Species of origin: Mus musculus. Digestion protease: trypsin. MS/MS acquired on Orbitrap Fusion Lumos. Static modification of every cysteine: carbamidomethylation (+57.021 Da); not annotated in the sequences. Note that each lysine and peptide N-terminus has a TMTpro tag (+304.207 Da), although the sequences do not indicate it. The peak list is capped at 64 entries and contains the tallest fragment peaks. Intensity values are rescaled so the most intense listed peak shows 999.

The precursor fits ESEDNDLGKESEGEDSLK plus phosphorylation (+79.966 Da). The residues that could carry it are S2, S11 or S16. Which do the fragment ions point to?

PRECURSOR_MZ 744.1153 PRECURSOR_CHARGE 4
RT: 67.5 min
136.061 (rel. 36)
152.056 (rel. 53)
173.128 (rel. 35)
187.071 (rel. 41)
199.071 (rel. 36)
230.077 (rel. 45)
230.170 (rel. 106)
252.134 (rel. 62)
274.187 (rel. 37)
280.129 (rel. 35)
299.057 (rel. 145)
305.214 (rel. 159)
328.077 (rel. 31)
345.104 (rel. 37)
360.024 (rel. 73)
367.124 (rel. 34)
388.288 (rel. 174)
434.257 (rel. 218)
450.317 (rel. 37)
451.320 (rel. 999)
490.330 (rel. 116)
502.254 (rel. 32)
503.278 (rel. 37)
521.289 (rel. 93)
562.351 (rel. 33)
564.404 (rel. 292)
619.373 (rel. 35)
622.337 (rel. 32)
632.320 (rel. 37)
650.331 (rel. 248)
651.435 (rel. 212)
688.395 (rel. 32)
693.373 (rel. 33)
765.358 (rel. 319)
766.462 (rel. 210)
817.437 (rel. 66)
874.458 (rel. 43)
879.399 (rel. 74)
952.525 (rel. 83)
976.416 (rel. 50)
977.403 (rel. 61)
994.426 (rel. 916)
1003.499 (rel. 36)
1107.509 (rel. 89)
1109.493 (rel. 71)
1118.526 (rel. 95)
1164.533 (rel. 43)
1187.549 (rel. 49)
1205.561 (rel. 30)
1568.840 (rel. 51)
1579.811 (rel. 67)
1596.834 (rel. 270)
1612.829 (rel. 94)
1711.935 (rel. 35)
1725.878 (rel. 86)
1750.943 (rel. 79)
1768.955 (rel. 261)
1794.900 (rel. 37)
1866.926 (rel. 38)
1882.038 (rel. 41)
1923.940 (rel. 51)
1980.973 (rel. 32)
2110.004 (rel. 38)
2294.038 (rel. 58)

Site assignment: S11 (ESEDNDLGKES(+79.97)EGEDSLK). S11 fits y3 at 651.435, y4 at 766.462 and y6 at 952.525; the alternative, S16, fails to. A modification at S11 accounts for b4 at 765.358, b6 at 994.426 and b9 at 1596.834, whereas one at S2 does not.

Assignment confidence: confident
Peaks accounted for:
m/z 451.320: y1
m/z 564.404: y2
m/z 651.435: y3
m/z 766.462: y4
m/z 952.525: y6
m/z 1866.926: y11
m/z 434.257: b1
m/z 521.289: b2
m/z 650.331: b3
m/z 765.358: b4
m/z 879.399: b5
m/z 994.426: b6
m/z 1107.509: b7
m/z 1164.533: b8
m/z 1596.834: b9
m/z 1725.878: b10
m/z 1711.935: y10-H3PO4
m/z 1768.955: y11-H3PO4
m/z 1882.038: y12-H3PO4
m/z 503.278: b2-H2O
m/z 632.320: b3-H2O
m/z 976.416: b6-H2O
m/z 977.403: b6-NH3
m/z 1579.811: b9-NH3
m/z 1794.900: b11-H3PO4
m/z 1923.940: b12-H3PO4
m/z 1980.973: b13-H3PO4
m/z 2110.004: b14-H3PO4
m/z 622.337: a3
m/z 1568.840: a9
m/z 187.071: EG internal
m/z 230.077: DN internal
m/z 345.104: DND internal
m/z 490.330: GK internal
m/z 562.351: KE internal
m/z 619.373: GKE internal
m/z 305.214: tag ion